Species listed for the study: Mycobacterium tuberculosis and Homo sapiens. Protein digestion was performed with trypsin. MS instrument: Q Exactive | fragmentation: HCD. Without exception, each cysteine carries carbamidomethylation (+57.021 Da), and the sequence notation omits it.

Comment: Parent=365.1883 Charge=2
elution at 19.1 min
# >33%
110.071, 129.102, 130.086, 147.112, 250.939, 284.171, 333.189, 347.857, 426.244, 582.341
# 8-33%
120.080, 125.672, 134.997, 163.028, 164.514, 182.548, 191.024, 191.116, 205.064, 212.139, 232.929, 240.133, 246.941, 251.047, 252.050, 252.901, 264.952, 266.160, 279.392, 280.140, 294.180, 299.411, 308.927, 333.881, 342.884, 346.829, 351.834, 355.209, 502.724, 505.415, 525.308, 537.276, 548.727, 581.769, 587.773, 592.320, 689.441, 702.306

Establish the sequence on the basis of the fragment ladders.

The precursor ion (m/z 365.1883, charge 2+) has a neutral mass of 728.362 Da.

y ions in order from the C-terminus, measured from water plus a proton (19.018):
y1 147.112: +128.094 = K
y2 284.171: +137.059 = H
y3 355.209: +71.038 = A
y4 426.244: +71.035 = A
y5 525.308: +99.064 = V
y6 582.341: +57.033 = G
Last y -> MH+ (whole peptide): 147.03 = M(+15.99)

The match is M(+15.99)GVAAHK (calculated mass 728.364 Da).

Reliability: almost certain, 99%
Peak identities:
  110.071 Imm-H
  129.102 y1-H2O
  130.086 y1-NH3
  147.112 y1
  205.064 b2
  240.133 b3-CH4SO
  266.160 y2-H2O
  280.140 int. AAH
  284.171 y2
  333.189 prec-CH4SO 2+
  355.209 y3
  426.244 y4
  525.308 y5
  582.341 y6